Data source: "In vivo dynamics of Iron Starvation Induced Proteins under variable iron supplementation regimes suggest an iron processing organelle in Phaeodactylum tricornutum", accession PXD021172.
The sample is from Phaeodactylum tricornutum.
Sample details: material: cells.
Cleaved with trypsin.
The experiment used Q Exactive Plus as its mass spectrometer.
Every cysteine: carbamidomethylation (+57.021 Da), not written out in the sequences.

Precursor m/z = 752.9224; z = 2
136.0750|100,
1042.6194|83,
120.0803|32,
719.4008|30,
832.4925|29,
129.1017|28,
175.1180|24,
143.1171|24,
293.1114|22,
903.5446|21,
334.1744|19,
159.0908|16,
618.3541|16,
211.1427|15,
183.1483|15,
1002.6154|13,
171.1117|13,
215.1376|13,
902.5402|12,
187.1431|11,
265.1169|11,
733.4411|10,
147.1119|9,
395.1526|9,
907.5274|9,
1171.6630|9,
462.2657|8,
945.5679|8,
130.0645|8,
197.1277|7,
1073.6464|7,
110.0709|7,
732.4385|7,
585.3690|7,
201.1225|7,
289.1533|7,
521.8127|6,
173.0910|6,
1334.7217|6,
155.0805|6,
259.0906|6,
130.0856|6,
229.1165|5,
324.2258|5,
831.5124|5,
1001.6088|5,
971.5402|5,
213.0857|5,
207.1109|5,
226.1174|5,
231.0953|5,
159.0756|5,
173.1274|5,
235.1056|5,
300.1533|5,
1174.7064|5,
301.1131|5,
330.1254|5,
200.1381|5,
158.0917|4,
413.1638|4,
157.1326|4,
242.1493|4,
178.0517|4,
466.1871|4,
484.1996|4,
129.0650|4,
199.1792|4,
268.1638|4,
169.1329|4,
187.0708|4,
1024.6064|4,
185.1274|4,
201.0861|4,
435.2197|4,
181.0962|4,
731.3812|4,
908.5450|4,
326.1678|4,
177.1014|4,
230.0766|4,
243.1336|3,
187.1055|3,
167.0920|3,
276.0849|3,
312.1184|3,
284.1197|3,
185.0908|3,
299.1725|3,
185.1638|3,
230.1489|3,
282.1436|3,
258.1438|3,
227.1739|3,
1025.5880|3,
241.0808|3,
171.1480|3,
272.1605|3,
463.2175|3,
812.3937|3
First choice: GIYEPLLTGVSLSR
Match probability: 0.99
Chemical formula: C68H113N17O21; Calculated mass: 1503.8297 Da; Precursor error: +0.4 ppm; Bonds covered: 8 of 13; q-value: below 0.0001; Source protein: serine C-palmitoyltransferase (PHATR_41807, B5Y5K0); Residues: 110-123; Protein's organism: Phaeodactylum tricornutum; Measured neutral mass: 1503.830 Da; Residues whose order the peaks leave open: G1-I2, G9-V10, S11-S13
Marked peaks:
y1: 175.1180
y4: 462.2657
y6: 618.3541
y7: 719.4008
y9: 945.5679
y10: 1042.6194
y10²⁺: 521.8127
y11: 1171.6630
y12: 1334.7217
b2: 171.1117
b3: 334.1744
b4: 463.2175
y1-NH3: 158.0917
y10-H2O: 1024.6064
y10-NH3: 1025.5880
a2: 143.1171
a4: 435.2197
internal TG: 159.0756
internal SL-CO: 173.1274
internal PL-CO: 183.1483
internal VS: 187.1055
internal LT-CO: 187.1431
internal LT-H2O: 197.1277
internal LL-CO: 199.1792
internal SL: 201.1225
internal PL: 211.1427
internal LT: 215.1376
internal LL: 227.1739
internal TGV: 258.1438
internal YE-CO: 265.1169
internal LTG: 272.1605
internal YE: 293.1114
internal PLL: 324.2258
imm(Y): 136.0750